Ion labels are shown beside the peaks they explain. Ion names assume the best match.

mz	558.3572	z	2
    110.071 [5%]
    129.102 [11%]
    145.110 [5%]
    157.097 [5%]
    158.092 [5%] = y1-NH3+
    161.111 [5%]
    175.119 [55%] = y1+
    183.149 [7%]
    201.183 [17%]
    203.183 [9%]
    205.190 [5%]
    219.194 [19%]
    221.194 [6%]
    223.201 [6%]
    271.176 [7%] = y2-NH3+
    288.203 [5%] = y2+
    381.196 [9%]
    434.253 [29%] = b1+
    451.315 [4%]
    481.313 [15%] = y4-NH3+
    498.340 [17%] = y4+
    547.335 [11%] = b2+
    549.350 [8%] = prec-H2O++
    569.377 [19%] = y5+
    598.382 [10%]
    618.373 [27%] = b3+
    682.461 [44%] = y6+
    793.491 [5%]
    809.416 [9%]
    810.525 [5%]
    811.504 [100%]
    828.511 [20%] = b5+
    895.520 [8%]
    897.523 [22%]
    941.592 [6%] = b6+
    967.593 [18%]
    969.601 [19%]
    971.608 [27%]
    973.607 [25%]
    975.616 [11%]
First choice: (+304.21)-EIAPLLR [near certain, 99%]
Elemental formula: C44[13C]7H90N13[15N]O13
Share of listed intensity explained: 42%
Bond coverage: 5 of 6
Precursor neutral mass: 1114.700 Da
Order not fixed by the main ion series: P4-L5

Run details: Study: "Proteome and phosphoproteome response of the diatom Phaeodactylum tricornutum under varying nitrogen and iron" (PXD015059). The sample derives from Phaeodactylum tricornutum. Experimental condition: material: cells; fraction: fraction 4. Mass spectrometer used: LTQ Orbitrap Velos.